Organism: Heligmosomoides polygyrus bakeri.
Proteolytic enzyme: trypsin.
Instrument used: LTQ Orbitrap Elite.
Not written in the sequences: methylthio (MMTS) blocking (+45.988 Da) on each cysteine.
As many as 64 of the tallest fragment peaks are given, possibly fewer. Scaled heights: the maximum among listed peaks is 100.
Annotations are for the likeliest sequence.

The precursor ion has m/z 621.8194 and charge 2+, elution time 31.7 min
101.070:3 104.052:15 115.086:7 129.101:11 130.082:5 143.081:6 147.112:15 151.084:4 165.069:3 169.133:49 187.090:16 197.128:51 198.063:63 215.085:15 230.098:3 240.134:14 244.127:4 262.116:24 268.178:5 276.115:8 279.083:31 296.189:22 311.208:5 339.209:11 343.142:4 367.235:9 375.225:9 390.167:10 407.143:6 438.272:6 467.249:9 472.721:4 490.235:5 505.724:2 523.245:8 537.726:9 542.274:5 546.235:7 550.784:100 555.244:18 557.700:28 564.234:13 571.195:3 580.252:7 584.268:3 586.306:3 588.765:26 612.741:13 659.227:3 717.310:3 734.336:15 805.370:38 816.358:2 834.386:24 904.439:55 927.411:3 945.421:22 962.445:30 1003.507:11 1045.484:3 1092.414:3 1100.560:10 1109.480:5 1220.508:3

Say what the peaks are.
147.112 [y1 +K], 734.336 [y6], 805.370 [y7 +A], 904.439 [y8 +V], 1003.507 [y9 +V], 1100.560 [y10 +P], 550.784 [y10^2], 586.306 [y11^2 +A], 143.081 [b2 +AA], 240.134 [b3 +P], 438.272 [b5 +VV], 129.101 [y1-18], 717.310 [y6-17], 542.274 [y10-17^2], 115.086 [a2], 367.235 [internal APVV], 101.070 [Q immonium]

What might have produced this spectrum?
1. AAPVVAQSENEK: very high

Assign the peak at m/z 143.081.
You are looking at b2 at m/z 143.081, which corresponds to the first 2 residues (AA), charge 1+.

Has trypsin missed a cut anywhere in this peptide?
No missed cleavages.

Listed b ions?
b2, b3 and b5.

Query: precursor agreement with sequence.
The calculated m/z is 621.8199, so the error is -0.8 ppm.